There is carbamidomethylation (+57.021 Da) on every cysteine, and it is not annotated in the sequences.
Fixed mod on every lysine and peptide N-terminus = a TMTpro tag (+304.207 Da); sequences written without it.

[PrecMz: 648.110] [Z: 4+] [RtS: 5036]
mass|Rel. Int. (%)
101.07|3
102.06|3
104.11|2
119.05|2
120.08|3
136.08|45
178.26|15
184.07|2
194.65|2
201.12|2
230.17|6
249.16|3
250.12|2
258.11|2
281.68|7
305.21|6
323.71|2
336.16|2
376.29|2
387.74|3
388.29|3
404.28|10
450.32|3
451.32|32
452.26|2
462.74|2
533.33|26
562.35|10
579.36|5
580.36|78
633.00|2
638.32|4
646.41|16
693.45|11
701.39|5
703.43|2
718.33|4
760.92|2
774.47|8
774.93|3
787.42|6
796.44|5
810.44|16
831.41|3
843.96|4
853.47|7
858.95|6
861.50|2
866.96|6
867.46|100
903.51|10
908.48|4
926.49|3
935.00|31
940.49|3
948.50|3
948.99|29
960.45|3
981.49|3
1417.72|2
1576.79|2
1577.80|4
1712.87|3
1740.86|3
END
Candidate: VELQELNDRFANYIEK
Assignment confidence: very strong
Competing matches: -
Chemical formula: C104[13C]14H187N25[15N]4O35 | Matched intensity: 75% | Bonds covered: 13 of 15 | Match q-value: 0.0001 | Protein: Desmin (Des, P31001) | Residues: 109-124 | Taxon: Mus musculus | Order not fixed by the main ion series: N7-R9
Annotated peaks:
mz,ion
451.32,y1
580.36,y2
693.45,y3
787.42,y10^2+
843.96,y11^2+
908.48,y12^2+
404.28,b1
533.33,b2
646.41,b3
774.47,b4
903.51,b5
701.39,b9^2+
774.93,b10^2+
810.44,b11^2+
867.46,b12^2+
948.99,b13^2+
562.35,y2-18
281.68,y2-18^2+
858.95,b12-17^2+
940.49,b13-17^2+
376.29,a1
258.11,internal-QE
101.07,immonium Q
102.06,immonium E
120.08,immonium F
136.08,immonium Y
305.21,cleaved tag

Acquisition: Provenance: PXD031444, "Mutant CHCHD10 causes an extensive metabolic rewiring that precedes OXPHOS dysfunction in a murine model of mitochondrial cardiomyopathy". Organism: Mus musculus. The sample: material: heart. Peptides were generated by digestion with trypsin. Fragmentation by HCD; spectra measured on Orbitrap Fusion Lumos.